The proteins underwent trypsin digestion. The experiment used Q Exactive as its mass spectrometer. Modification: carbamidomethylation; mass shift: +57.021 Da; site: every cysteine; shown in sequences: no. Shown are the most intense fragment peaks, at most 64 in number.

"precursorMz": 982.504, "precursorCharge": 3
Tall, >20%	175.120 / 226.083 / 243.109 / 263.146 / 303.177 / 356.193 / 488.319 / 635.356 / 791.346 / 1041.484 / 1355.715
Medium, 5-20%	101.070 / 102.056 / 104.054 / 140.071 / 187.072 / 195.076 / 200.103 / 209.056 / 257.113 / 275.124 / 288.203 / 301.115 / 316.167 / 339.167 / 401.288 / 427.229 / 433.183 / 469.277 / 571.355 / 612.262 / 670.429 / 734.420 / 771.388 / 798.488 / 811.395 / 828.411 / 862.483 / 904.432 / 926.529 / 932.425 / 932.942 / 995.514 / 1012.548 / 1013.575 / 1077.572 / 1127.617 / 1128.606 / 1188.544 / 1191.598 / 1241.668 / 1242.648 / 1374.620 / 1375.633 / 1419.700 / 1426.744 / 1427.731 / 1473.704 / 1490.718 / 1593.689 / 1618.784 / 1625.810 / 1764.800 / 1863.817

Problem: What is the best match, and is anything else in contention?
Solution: NQILSNTGIAMLAQANNNSQQVM[Oxidation]SLLR (prob. 99%)

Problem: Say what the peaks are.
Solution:
m/z 101.070: Imm-Q
m/z 104.054: Imm-M
m/z 175.120: y1
m/z 200.103: int. AQ
m/z 226.083: b2-NH3
m/z 243.109: b2
m/z 288.203: y2
m/z 316.167: int. IAM
m/z 339.167: b3-NH3
m/z 356.193: b3
m/z 401.288: y3
m/z 469.277: b4
m/z 488.319: y4
m/z 571.355: y5-CH4SO
m/z 635.356: y5
m/z 670.429: y6-CH4SO
m/z 734.420: y6
m/z 771.388: b7
m/z 798.488: y7-CH4SO
m/z 811.395: b8-NH3
m/z 828.411: b8
m/z 862.483: y7
m/z 995.514: b10-NH3
m/z 1012.548: b10
m/z 1013.575: y9-CH4SO
m/z 1077.572: y9
m/z 1127.617: y10-CH4SO
m/z 1191.598: y10
m/z 1419.700: y12
m/z 1426.744: y13-CH4SO
m/z 1473.704: y13-NH3
m/z 1490.718: y13
m/z 1618.784: y14

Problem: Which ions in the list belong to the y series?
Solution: y1, y2, y3, y4, y5, y6, y7, y9, y10, y12, y13 and y14.

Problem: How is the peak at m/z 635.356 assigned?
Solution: That peak, m/z 635.356, is y5: the last 5 residues (MSLLR), charge 1+.

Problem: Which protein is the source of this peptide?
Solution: Flagellin (TPE_2205, S6A8Z3, Treponema pedis), residues 254 to 280.